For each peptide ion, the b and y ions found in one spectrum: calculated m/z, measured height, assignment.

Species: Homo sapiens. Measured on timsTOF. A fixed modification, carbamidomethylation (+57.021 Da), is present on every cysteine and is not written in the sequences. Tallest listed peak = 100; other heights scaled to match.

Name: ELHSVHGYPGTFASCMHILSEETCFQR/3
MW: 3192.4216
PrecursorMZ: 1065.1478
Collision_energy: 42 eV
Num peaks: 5
566.293 43 b(5)
923.437 100 b(8)
1056.442 52 y(8)
1169.526 13 y(9)
1483.696 11 b(14)

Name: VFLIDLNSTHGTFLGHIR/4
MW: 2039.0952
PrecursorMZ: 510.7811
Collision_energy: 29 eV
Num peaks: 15
482.283 17 y(4)
519.286 100 y(9)(2+)
595.367 33 y(5)
613.325 20 y(11)(2+)
670.347 49 y(12)(2+)
726.889 41 y(13)(2+)
742.436 27 y(6)
784.402 10 y(14)(2+)
840.944 31 y(15)(2+)
843.484 37 y(7)
897.487 31 y(16)(2+)
900.505 12 y(8)
1037.564 51 y(9)
1138.612 30 y(10)
1225.644 13 y(11)

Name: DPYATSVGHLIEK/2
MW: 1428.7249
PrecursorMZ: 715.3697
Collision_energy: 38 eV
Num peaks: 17
213.087 65 b(2)
376.150 74 b(3)
389.239 69 y(3)
447.187 39 b(4)
502.324 100 y(4)
548.235 49 b(5)
639.382 62 y(5)
696.404 42 y(6)
734.336 78 b(7)
791.357 14 b(8)
795.472 36 y(7)
882.504 56 y(8)
928.416 33 b(9)
983.552 35 y(9)
1054.589 59 y(10)
1154.584 7 b(11)
1217.652 24 y(11)